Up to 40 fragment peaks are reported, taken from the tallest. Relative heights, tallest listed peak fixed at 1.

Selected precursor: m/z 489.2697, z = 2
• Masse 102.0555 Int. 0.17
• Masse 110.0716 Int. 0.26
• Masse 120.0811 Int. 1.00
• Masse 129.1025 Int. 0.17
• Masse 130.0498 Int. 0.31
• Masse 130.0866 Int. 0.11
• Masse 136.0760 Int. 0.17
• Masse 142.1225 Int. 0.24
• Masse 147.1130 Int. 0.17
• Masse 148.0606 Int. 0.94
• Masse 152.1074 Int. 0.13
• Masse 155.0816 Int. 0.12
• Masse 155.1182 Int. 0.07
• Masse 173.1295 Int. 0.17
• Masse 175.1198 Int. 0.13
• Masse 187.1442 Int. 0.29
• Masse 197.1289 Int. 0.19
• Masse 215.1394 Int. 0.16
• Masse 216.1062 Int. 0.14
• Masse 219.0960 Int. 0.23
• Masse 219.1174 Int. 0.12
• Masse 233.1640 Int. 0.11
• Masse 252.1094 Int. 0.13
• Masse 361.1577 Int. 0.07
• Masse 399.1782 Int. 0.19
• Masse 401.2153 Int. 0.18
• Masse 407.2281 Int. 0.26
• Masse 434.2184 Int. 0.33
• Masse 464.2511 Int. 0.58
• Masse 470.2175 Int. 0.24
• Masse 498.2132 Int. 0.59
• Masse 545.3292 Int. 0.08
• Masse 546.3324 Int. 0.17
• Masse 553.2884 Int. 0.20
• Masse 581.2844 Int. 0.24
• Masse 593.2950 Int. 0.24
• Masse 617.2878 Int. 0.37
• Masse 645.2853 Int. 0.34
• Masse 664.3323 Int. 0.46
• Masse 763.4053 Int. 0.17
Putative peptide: LTVAEGPYK
Posterior probability: 99%
Modified residues: none
Formula: C45H72N10O14
Theoretical neutral mass: 976.5229 Da
Intensity explained: 31%
Precursor neutral mass: 976.525 Da
Order not shown by the fragments: L1-T2, P7-Y8
Peak assignments: 147.11 = y1; 407.23 = y3; 464.25 = y4; 593.30 = y5; 664.33 = y6; 763.41 = y7; 215.14 = b2; 129.10 = y1-18; 130.09 = y1-17; 197.13 = b2-18; 187.14 = a2; 102.06 = imm(E); 136.08 = imm(Y)

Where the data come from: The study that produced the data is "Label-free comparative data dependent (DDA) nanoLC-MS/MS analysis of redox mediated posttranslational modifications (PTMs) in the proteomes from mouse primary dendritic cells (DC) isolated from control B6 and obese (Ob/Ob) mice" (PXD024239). Taxon: Mus musculus. Protease: trypsin. Measured on Q Exactive HF.